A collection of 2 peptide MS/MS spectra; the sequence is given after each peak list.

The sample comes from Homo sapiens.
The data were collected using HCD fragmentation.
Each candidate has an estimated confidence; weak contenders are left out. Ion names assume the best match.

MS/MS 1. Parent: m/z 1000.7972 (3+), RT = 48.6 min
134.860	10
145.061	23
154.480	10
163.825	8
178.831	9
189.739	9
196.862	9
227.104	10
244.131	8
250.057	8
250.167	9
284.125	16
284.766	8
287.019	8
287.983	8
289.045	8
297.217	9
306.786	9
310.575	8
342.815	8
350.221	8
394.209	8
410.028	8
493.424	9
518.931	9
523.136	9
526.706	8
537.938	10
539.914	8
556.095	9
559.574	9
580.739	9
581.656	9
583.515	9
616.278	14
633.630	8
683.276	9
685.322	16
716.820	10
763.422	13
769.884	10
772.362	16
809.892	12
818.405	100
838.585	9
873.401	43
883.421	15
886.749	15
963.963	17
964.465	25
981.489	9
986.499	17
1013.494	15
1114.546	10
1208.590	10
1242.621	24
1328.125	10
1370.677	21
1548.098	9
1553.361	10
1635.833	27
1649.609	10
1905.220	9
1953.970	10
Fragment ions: 685.32 [y6]; 772.36 [y7 +S]; 873.40 [y8 +T]; 986.50 [y9 +I]; 1114.55 [y10 +Q]; 1242.62 [y11 +Q]; 1370.68 [y12 +Q]; 769.88 [y14^2+ +PA]; 1635.83 [y15 +P]; 818.41 [y15^2+]; 963.96 [y18^2+ +GSM(+15.99)]; 1013.49 [y19^2+ +V]; 145.06 [b2 +SG]; 809.89 [y15-NH3^2+]; 883.42 [y16-NH3^2+]; 981.49 [y19-CH4SO^2+]; 683.28 [b8-NH3]; 227.10 [int PE]; 244.13 [int VGS]; 284.13 [int GPE]; 616.28 [int PENFQ]; 964.47 [y18^2+ M+1]
Best match: SGASGPENFQVGSM(+15.99)PPAQQQITSGQMHRG, probability 90%

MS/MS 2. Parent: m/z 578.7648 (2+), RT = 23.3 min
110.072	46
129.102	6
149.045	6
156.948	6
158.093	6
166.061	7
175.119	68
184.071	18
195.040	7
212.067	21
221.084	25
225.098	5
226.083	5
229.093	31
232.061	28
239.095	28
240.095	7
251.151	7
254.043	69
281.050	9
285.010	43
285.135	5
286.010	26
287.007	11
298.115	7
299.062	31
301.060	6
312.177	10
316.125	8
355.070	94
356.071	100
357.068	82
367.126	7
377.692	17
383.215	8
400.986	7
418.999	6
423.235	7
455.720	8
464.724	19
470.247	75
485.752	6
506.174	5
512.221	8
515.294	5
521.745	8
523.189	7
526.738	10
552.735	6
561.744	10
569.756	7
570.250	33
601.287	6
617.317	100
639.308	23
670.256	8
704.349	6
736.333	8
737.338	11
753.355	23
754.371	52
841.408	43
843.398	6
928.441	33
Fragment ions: 175.12 [y1 +R]; 312.18 [y2 +H]; 383.22 [y3 +A]; 470.25 [y4 +S]; 617.32 [y5 +F]; 754.37 [y6 +H]; 377.69 [y6^2+]; 841.41 [y7 +S]; 928.44 [y8 +S]; 464.72 [y8^2+]; 521.75 [y9^2+ +N]; 229.09 [b2 +NN]; 316.13 [b3 +S]; 158.09 [y1-NH3]; 455.72 [y8-H2O^2+]; 212.07 [b2-NH3]; 298.12 [b3-H2O]; 523.19 [b5-NH3]; 670.26 [b6-NH3]; 569.76 [precursor-H2O^2+]; 570.25 [precursor-NH3^2+]; 225.10 [int SH]; 285.14 [int HF]; 110.07 [Imm-H]
Best match: NNSSHFSAHR, probability 99%